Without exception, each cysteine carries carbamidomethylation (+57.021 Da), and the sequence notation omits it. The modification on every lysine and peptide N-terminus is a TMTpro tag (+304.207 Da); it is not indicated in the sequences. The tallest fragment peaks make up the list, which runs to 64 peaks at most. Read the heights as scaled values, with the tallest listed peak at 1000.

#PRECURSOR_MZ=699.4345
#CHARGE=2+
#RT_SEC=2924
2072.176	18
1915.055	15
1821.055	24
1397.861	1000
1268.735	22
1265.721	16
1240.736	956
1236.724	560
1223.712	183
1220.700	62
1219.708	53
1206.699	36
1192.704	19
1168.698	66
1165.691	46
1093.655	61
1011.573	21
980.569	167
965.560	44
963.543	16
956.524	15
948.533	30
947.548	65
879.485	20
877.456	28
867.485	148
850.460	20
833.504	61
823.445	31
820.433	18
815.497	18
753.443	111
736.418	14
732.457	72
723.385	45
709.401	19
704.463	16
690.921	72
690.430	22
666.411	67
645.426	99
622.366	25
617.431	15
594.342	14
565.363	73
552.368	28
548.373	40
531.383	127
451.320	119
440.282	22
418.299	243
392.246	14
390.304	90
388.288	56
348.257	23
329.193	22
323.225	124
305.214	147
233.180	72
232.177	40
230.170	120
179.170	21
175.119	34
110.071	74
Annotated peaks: 451.320 [y(1)], 565.363 [y(2)], 666.411 [y(3)], 753.443 [y(4)], 867.485 [y(5)], 980.569 [y(6)], 418.299 [b(1)], 531.383 [b(2)], 645.426 [b(3)], 732.457 [b(4)], 833.504 [b(5)], 947.548 [b(6)], 736.418 [y(4)-17], 850.460 [y(5)-17], 963.543 [y(6)-17], 815.497 [b(5)-18], 390.304 [a(1)], 617.431 [a(3)], 704.463 [a(4)], 690.430 [p-18^2], 690.921 [p-17^2], 1397.861 [p], 305.214 [tag ion]
Leading candidate: LLNSTNK [firm]
Chemical formula: C49[13C]14H110N12[15N]4O18
Calculated monoisotopic mass: 1396.8535 Da
Intensity explained: 47%
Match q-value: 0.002
Peptide ends: one end was not made by the enzyme

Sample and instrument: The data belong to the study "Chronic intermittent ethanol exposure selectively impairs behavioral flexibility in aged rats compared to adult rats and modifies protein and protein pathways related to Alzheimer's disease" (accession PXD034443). Sampled organism(s): Rattus norvegicus. The sample: material: hippocampus; time: aged (70 weeks old at start); tmt mix: ethanol gavage and water gavage rats; fraction: 5. enzyme=trypsin. Spectra were acquired on Q Exactive HF.